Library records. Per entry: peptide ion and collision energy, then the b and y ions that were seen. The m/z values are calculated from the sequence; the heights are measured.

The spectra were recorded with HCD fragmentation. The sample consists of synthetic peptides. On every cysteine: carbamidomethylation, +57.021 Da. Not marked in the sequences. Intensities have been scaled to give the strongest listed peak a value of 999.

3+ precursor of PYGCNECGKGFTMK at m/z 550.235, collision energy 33
694.791, 999 [y12++];
776.323, 740 [y13++];
583.291, 454 [y5];
147.113, 452 [y1];
278.153, 286 [y2];
928.438, 275 [y8];
261.123, 225 [b2];
379.201, 198 [y3];
666.281, 190 [y11++];
586.265, 162 [y10++];
1171.523, 140 [y10];
686.276, 112 [b12++];
464.723, 107 [y8++];
1057.480, 103 [y9];
721.261, 98 [b6];
592.218, 92 [b5];
318.145, 89 [b3];
478.175, 85 [b4];
526.269, 79 [y4];
711.386, 77 [y6];
529.244, 57 [y9++];
562.218, 31 [b10++];
635.753, 25 [b11++];
881.292, 19 [b7];
1331.554, 19 [y11];
1066.408, 15 [b9];
938.313, 15 [b8];
384.707, 15 [y7++]

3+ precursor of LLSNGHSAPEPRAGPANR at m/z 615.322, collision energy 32
419.736, 999 [y8++];
809.396, 702 [y16++];
611.818, 366 [y12++];
708.858, 205 [y14++];
680.347, 198 [y13++];
765.880, 148 [y15++];
532.783, 147 [y10++];
568.302, 147 [y11++];
709.363, 146 [b7];
227.175, 122 [b2];
1006.495, 107 [b10];
175.119, 68 [y1];
865.938, 47 [y17++];
622.331, 21 [b6];
585.310, 19 [y6];
314.207, 17 [b3]

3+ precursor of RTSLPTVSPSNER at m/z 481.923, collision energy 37
602.289, 999 [y5];
458.272, 853 [b4];
689.321, 664 [y6];
656.373, 557 [b6];
505.237, 452 [y4];
301.648, 397 [y5++];
175.119, 236 [y1];
788.390, 178 [y7];
755.441, 127 [b7];
345.188, 113 [b3];
418.204, 71 [y3];
889.437, 31 [y8];
842.473, 26 [b8];
304.162, 26 [y2];
328.690, 19 [b6++]

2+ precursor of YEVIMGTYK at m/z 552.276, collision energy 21
811.438, 999 [y7];
293.113, 821 [b2];
712.370, 424 [y6];
392.182, 230 [b3];
599.286, 221 [y5];
940.481, 117 [y8];
468.245, 94 [y4];
505.266, 50 [b4];
406.223, 33 [y7++];
636.306, 23 [b5];
147.113, 7 [y1];
310.176, 6 [y2];
693.328, 5 [b6]

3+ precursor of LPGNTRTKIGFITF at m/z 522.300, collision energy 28
726.404, 999 [y13++];
593.341, 313 [b11++];
166.086, 290 [y1];
677.878, 247 [y12++];
267.134, 234 [y2];
649.883, 161 [b12++];
700.406, 149 [b13++];
211.144, 40 [b2];
382.208, 19 [b4];
868.500, 15 [b8];
649.367, 13 [y11++];
491.296, 11 [b9++];
1185.674, 10 [b11];
740.405, 7 [b7];
541.821, 7 [y9++];
519.806, 6 [b10++];
434.754, 6 [b8++];
268.166, 6 [b3];
592.345, 5 [y10++];
981.584, 4 [b9]